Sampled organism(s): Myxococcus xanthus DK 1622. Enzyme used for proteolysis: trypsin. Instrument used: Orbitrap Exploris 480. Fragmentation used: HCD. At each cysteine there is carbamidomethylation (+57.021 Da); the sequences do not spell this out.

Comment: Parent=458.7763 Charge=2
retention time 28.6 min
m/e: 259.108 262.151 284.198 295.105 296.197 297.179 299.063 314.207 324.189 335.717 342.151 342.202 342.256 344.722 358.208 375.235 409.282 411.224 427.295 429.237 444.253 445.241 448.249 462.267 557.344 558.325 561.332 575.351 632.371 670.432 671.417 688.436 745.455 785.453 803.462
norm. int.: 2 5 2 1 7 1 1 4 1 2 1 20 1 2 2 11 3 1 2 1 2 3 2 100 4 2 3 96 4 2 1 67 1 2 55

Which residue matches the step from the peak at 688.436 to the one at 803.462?
With a residue mass of 115.027, aspartate (D) matches the gap of 115.026.

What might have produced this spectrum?
- LDILSLSR | near certain, 99%

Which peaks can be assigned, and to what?
y4 (462.267) | y5 (575.351) | y6 (688.436) | y7 (803.462) | b3 (342.202) | y3 (375.235) | y2 (262.151) | a3 (314.207) | y5-H2O (557.344) | y4-NH3 (445.241) | y5-NH3 (558.325) | y6-H2O²⁺ (335.717) | y7-H2O (785.453) | y4-H2O (444.253) | y3-NH3 (358.208) | int. ILSL (427.295) | y6²⁺ (344.722) | int. DILS (429.237) | b3-H2O (324.189)

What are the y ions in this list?
y2, y3, y4, y5, y6 and y7.

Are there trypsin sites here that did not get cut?
No, none.

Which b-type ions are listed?
b3.